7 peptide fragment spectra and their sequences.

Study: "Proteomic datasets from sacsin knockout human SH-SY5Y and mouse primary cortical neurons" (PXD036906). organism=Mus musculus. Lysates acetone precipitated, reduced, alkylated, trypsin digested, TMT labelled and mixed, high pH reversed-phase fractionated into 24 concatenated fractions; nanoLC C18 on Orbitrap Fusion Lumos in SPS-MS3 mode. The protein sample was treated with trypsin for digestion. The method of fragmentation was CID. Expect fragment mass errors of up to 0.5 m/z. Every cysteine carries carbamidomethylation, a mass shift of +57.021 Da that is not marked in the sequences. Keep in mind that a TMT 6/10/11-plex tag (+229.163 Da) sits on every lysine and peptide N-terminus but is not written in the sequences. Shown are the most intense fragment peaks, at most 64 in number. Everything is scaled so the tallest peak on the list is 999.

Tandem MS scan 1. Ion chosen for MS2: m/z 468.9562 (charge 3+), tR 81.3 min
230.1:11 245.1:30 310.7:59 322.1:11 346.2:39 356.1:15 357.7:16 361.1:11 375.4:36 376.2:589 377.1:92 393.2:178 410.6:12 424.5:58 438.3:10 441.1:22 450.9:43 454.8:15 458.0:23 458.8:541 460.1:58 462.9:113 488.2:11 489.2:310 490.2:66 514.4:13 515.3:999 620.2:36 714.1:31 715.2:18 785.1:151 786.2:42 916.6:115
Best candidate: ELIEAMLK [confident]
Organism: Mus musculus
Peak assignments:
230.1 11 unknown
245.1 30 y2(2+)
310.7 59 y3(2+)
322.1 11 unknown
346.2 39 y4(2+)
356.1 15 unknown
357.7 16 unknown
361.1 11 unknown
375.4 36 unknown
376.2 589 y1
377.1 92 y1+i
393.2 178 b5(2+)
410.6 12 unknown
424.5 58 unknown
438.3 10 unknown
441.1 22 unknown
450.9 43 unknown
454.8 15 unknown
458.0 23 unknown
458.8 541 b6(2+)
460.1 58 unknown
462.9 113 precursor-H2O(3+)
488.2 11 unknown
489.2 310 y2
490.2 66 y2+i
514.4 13 unknown
515.3 999 b7(2+)
620.2 36 y3
714.1 31 b4
715.2 18 b4+i
785.1 151 b5
786.2 42 b5+i
916.6 115 b6 or y6-NH3

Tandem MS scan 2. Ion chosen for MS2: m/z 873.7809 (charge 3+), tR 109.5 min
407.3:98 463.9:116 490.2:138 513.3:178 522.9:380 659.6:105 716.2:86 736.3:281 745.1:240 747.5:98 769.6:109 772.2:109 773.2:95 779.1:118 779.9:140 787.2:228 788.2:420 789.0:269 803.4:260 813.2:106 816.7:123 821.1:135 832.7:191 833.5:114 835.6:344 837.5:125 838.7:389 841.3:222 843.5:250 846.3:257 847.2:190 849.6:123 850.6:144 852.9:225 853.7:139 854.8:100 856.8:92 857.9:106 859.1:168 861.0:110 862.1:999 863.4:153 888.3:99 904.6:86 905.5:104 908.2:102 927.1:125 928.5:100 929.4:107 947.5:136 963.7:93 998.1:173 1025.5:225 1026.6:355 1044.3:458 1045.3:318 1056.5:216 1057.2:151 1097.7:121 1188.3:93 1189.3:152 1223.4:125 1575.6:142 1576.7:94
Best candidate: DQVLQLVYENGSPCPSLSDLR [probable]
Organism: Mus musculus
Peak assignments:
407.3 98 unknown
463.9 116 unknown
490.2 138 y4
513.3 178 unknown
522.9 380 y9(2+)
659.6 105 unknown
716.2 86 y13(2+) or b10(2+)
736.3 281 unknown
745.1 240 b11(2+)
747.5 98 unknown
769.6 109 unknown
772.2 109 unknown
773.2 95 unknown
779.1 118 unknown
779.9 140 unknown
787.2 228 y7
788.2 420 b12(2+)
789.0 269 unknown
803.4 260 unknown
813.2 106 b5
816.7 123 unknown
821.1 135 unknown
832.7 191 unknown
833.5 114 unknown
835.6 344 unknown
837.5 125 unknown
838.7 389 unknown
841.3 222 unknown
843.5 250 unknown
846.3 257 unknown
847.2 190 unknown
849.6 123 unknown
850.6 144 unknown
852.9 225 unknown
853.7 139 unknown
854.8 100 unknown
856.8 92 unknown
857.9 106 unknown
859.1 168 unknown
861.0 110 unknown
862.1 999 unknown
863.4 153 unknown
888.3 99 unknown
904.6 86 unknown
905.5 104 unknown
908.2 102 unknown
927.1 125 unknown
928.5 100 unknown
929.4 107 unknown
947.5 136 y8
963.7 93 unknown
998.1 173 unknown
1025.5 225 b7
1026.6 355 unknown
1044.3 458 y9
1045.3 318 y9+i
1056.5 216 b17-H2O(2+)
1057.2 151 unknown
1097.7 121 unknown
1188.3 93 y11 or b8
1189.3 152 unknown
1223.4 125 b20(2+)
1575.6 142 b12
1576.7 94 b12+i

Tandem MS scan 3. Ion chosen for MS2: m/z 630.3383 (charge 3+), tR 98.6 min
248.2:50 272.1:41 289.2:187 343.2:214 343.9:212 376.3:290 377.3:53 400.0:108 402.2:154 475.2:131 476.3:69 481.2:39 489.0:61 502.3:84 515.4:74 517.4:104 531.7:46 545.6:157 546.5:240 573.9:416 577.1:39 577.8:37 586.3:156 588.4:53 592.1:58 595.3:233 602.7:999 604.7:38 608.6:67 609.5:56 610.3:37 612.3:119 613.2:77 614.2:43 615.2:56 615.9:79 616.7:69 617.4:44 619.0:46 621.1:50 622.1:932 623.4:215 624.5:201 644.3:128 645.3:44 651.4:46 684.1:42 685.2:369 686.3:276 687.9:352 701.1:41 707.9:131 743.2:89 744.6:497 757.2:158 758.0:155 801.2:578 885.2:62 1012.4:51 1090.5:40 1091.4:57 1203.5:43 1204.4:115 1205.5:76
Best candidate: QTCDIEGLVELLNR [probable]
Organism: Mus musculus
Peak assignments:
248.2 50 unknown
272.1 41 y2-NH3
289.2 187 y2
343.2 214 unknown
343.9 212 unknown
376.3 290 unknown
377.3 53 unknown
400.0 108 unknown
402.2 154 y3
475.2 131 unknown
476.3 69 unknown
481.2 39 unknown
489.0 61 unknown
502.3 84 unknown
515.4 74 y4
517.4 104 b7(2+)
531.7 46 unknown
545.6 157 unknown
546.5 240 unknown
573.9 416 b8(2+)
577.1 39 unknown
577.8 37 unknown
586.3 156 unknown
588.4 53 unknown
592.1 58 unknown
595.3 233 unknown
602.7 999 unknown
604.7 38 unknown
608.6 67 unknown
609.5 56 unknown
610.3 37 unknown
612.3 119 unknown
613.2 77 unknown
614.2 43 unknown
615.2 56 unknown
615.9 79 unknown
616.7 69 unknown
617.4 44 unknown
619.0 46 unknown
621.1 50 unknown
622.1 932 unknown
623.4 215 b9(2+)
624.5 201 unknown
644.3 128 y5
645.3 44 y5+i
651.4 46 unknown
684.1 42 unknown
685.2 369 unknown
686.3 276 unknown
687.9 352 b10(2+)
701.1 41 unknown
707.9 131 unknown
743.2 89 unknown
744.6 497 b11(2+)
757.2 158 unknown
758.0 155 unknown
801.2 578 b12(2+)
885.2 62 unknown
1012.4 51 unknown
1090.5 40 unknown
1091.4 57 unknown
1203.5 43 unknown
1204.4 115 unknown
1205.5 76 unknown

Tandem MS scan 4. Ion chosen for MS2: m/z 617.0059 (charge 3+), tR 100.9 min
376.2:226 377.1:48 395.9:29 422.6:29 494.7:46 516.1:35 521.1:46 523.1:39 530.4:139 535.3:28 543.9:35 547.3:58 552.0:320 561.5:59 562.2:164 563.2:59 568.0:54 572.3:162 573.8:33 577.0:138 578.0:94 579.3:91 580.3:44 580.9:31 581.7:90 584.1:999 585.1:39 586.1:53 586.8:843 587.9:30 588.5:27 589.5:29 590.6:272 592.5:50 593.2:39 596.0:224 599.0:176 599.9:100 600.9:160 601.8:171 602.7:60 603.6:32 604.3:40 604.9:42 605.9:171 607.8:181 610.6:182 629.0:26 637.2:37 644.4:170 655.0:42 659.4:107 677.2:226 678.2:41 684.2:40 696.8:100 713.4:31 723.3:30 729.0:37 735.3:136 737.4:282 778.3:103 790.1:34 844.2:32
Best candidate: QINVCSQLDWK [probable]
Organism: Mus musculus
Peak assignments:
376.2 226 y1
377.1 48 y1+i
395.9 29 unknown
422.6 29 unknown
494.7 46 unknown
516.1 35 unknown
521.1 46 unknown
523.1 39 unknown
530.4 139 b7(2+)
535.3 28 unknown
543.9 35 unknown
547.3 58 unknown
552.0 320 unknown
561.5 59 unknown
562.2 164 y2
563.2 59 y2+i
568.0 54 unknown
572.3 162 unknown
573.8 33 unknown
577.0 138 unknown
578.0 94 unknown
579.3 91 unknown
580.3 44 unknown
580.9 31 unknown
581.7 90 unknown
584.1 999 unknown
585.1 39 unknown
586.1 53 unknown
586.8 843 b8(2+)
587.9 30 unknown
588.5 27 unknown
589.5 29 unknown
590.6 272 unknown
592.5 50 unknown
593.2 39 unknown
596.0 224 unknown
599.0 176 unknown
599.9 100 unknown
600.9 160 unknown
601.8 171 unknown
602.7 60 unknown
603.6 32 unknown
604.3 40 unknown
604.9 42 unknown
605.9 171 unknown
607.8 181 unknown
610.6 182 unknown
629.0 26 unknown
637.2 37 unknown
644.4 170 b9(2+)
655.0 42 unknown
659.4 107 unknown
677.2 226 y3
678.2 41 y3+i
684.2 40 b4
696.8 100 unknown
713.4 31 unknown
723.3 30 unknown
729.0 37 unknown
735.3 136 unknown
737.4 282 b10(2+) or y10-H2O(2+)
778.3 103 unknown
790.1 34 unknown
844.2 32 b5

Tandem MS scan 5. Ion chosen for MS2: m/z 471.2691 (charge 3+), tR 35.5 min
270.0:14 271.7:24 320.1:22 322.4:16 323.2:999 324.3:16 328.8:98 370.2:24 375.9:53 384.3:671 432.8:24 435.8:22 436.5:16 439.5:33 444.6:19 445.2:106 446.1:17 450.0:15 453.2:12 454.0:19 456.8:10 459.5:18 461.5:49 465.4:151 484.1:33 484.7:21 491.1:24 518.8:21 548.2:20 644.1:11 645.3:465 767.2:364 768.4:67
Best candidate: SQPPQPGDK [confident]
Organism: Mus musculus
Peak assignments:
270.0 14 unknown
271.7 24 unknown
320.1 22 b4(2+)
322.4 16 unknown
323.2 999 y4(2+)
324.3 16 unknown
328.8 98 unknown
370.2 24 unknown
375.9 53 unknown
384.3 671 b5(2+)
432.8 24 b6(2+)
435.8 22 y6(2+)
436.5 16 unknown
439.5 33 unknown
444.6 19 unknown
445.2 106 b2
446.1 17 b2+i
450.0 15 unknown
453.2 12 unknown
454.0 19 unknown
456.8 10 unknown
459.5 18 unknown
461.5 49 unknown
465.4 151 precursor-H2O(3+)
484.1 33 y7(2+)
484.7 21 unknown
491.1 24 y2
518.8 21 b8(2+)
548.2 20 unknown
644.1 11 unknown
645.3 465 y4
767.2 364 b5
768.4 67 b5+i

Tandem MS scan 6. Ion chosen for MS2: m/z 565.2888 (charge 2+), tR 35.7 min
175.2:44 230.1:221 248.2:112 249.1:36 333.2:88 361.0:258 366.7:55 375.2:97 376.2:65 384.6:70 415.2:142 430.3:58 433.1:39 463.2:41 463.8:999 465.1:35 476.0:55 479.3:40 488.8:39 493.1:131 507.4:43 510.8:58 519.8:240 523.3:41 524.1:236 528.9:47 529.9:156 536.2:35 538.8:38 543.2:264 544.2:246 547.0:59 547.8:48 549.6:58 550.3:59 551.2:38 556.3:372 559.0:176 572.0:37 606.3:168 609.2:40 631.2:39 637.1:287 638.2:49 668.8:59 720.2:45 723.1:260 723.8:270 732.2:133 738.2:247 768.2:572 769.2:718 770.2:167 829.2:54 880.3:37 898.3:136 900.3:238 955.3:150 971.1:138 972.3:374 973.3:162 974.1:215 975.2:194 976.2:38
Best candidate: MYITCGR [confident]
Organism: Mus musculus
Peak assignments:
175.2 44 unknown
230.1 221 unknown
248.2 112 unknown
249.1 36 unknown
333.2 88 a1
361.0 258 b1
366.7 55 unknown
375.2 97 unknown
376.2 65 unknown
384.6 70 unknown
415.2 142 unknown
430.3 58 unknown
433.1 39 unknown
463.2 41 unknown
463.8 999 unknown
465.1 35 unknown
476.0 55 y4-NH3
479.3 40 unknown
488.8 39 unknown
493.1 131 y4
507.4 43 unknown
510.8 58 unknown
519.8 240 unknown
523.3 41 unknown
524.1 236 b2
528.9 47 unknown
529.9 156 unknown
536.2 35 unknown
538.8 38 unknown
543.2 264 unknown
544.2 246 unknown
547.0 59 unknown
547.8 48 unknown
549.6 58 unknown
550.3 59 unknown
551.2 38 unknown
556.3 372 precursor-H2O(2+)
559.0 176 unknown
572.0 37 unknown
606.3 168 unknown
609.2 40 a3
631.2 39 unknown
637.1 287 b3
638.2 49 b3+i
668.8 59 unknown
720.2 45 b4-H2O
723.1 260 unknown
723.8 270 unknown
732.2 133 unknown
738.2 247 b4
768.2 572 unknown
769.2 718 y6
770.2 167 y6+i
829.2 54 unknown
880.3 37 b5-H2O
898.3 136 b5
900.3 238 unknown
955.3 150 b6
971.1 138 unknown
972.3 374 unknown
973.3 162 unknown
974.1 215 unknown
975.2 194 unknown
976.2 38 unknown

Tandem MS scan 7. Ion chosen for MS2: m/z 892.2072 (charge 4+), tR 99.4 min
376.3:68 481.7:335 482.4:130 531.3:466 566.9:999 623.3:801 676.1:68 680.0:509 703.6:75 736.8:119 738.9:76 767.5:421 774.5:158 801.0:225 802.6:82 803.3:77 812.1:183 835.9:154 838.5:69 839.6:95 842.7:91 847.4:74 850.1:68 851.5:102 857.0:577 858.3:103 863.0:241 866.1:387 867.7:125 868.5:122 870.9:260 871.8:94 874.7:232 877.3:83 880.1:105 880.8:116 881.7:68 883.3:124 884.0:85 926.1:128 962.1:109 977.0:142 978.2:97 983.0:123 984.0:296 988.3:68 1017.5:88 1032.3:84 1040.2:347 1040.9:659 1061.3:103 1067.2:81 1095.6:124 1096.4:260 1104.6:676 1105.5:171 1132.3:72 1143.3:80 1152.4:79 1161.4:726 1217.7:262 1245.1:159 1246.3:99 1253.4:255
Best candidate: SCAQSQAVAIIQNDDMAGAEADKEDLK [confident]
Organism: Mus musculus
Peak assignments:
376.3 68 y1
481.7 335 unknown
482.4 130 unknown
531.3 466 unknown
566.9 999 b9(2+)
623.3 801 b10(2+)
676.1 68 b4
680.0 509 b11(2+)
703.6 75 y8(2+)
736.8 119 unknown
738.9 76 y9(2+)
767.5 421 y10(2+)
774.5 158 y17(3+)
801.0 225 b13(2+)
802.6 82 unknown
803.3 77 y11(2+)
812.1 183 unknown
835.9 154 y19(3+)
838.5 69 unknown
839.6 95 unknown
842.7 91 unknown
847.4 74 unknown
850.1 68 unknown
851.5 102 unknown
857.0 577 unknown
858.3 103 b14(2+)
863.0 241 unknown
866.1 387 unknown
867.7 125 unknown
868.5 122 unknown
870.9 260 unknown
871.8 94 unknown
874.7 232 unknown
877.3 83 unknown
880.1 105 unknown
880.8 116 unknown
881.7 68 unknown
883.3 124 unknown
884.0 85 unknown
926.1 128 y13(2+)
962.1 109 unknown
977.0 142 unknown
978.2 97 unknown
983.0 123 unknown
984.0 296 y14(2+)
988.3 68 unknown
1017.5 88 unknown
1032.3 84 unknown
1040.2 347 unknown
1040.9 659 y15(2+)
1061.3 103 unknown
1067.2 81 unknown
1095.6 124 unknown
1096.4 260 unknown
1104.6 676 y16(2+)
1105.5 171 unknown
1132.3 72 unknown
1143.3 80 unknown
1152.4 79 unknown
1161.4 726 y17(2+)
1217.7 262 y18(2+) or a10
1245.1 159 unknown
1246.3 99 unknown
1253.4 255 y19(2+)